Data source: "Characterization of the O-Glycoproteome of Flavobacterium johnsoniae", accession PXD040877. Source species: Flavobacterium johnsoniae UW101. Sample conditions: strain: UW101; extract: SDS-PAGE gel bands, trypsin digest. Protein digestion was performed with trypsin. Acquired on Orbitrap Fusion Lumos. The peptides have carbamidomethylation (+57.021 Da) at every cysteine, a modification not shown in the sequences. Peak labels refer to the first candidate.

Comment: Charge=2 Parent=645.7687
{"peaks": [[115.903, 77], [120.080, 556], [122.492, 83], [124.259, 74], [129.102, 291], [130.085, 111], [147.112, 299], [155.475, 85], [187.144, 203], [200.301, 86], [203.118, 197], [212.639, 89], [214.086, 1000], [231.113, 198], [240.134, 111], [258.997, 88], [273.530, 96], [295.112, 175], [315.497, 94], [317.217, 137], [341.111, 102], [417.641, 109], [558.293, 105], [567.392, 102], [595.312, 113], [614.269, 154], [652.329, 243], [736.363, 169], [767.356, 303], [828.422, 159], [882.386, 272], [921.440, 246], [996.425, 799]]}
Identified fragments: 147.112 -> y1 +K | 317.217 -> y3 +AV | 595.312 -> y5 +YD | 652.329 -> y6 +G | 767.356 -> y7 +N[+0.9840] | 882.386 -> y8 +D | 996.425 -> y9 +N | 295.112 -> b2 +FM[+15.9949] | 129.102 -> y1-H2O | 130.085 -> y1-NH3 | 231.113 -> b2-CH4SO | 120.080 -> imm. F
Match: FM[+15.9949]NDN[+0.9840]GYDAVK
Estimated confidence: 99%
Mods: oxidation on M2 and deamidation on N5
Molecular formula: C55H79N13O21S
Calculated monoisotopic mass: 1289.5234 Da
Error: -0.4 ppm
Explained intensity: 50%
Bond coverage: 7 of 10